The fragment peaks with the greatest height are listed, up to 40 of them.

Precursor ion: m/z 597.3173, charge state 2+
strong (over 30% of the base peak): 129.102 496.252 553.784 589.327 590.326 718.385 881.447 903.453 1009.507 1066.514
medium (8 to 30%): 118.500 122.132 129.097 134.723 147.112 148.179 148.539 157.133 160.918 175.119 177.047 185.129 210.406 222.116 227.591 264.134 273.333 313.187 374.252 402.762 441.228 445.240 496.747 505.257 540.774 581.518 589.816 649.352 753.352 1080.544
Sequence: LAQYQSEARK (99%)
PTMs: none
Calculated mass: 1192.6200 Da
Precursor mass error: +0.0 ppm
Bond coverage: 7 of 9
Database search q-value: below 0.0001
Species: Flavobacterium johnsoniae
Neutral mass: 1192.620 Da
Residues the ladder does not order: S6-E7, A8-R9
Fragment ions: 147.11 (y1+), 374.25 (y3+), 590.33 (y5+), 718.39 (y6+), 881.45 (y7+), 441.23 (y7++), 1009.51 (y8+), 505.26 (y8++), 1080.54 (y9+), 540.77 (y9++), 185.13 (b2+), 313.19 (b3+), 129.10 (y1-H2O+), 496.25 (y8-H2O++), 496.75 (y8-NH3++), 157.13 (a2+)

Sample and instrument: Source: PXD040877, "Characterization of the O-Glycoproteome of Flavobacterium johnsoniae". Source organism: Flavobacterium johnsoniae UW101. Recorded for this sample: strain: UW101; extract: SDS-PAGE gel bands, trypsin digest. The protein sample was treated with trypsin for digestion. Acquisition instrument: Orbitrap Fusion Lumos.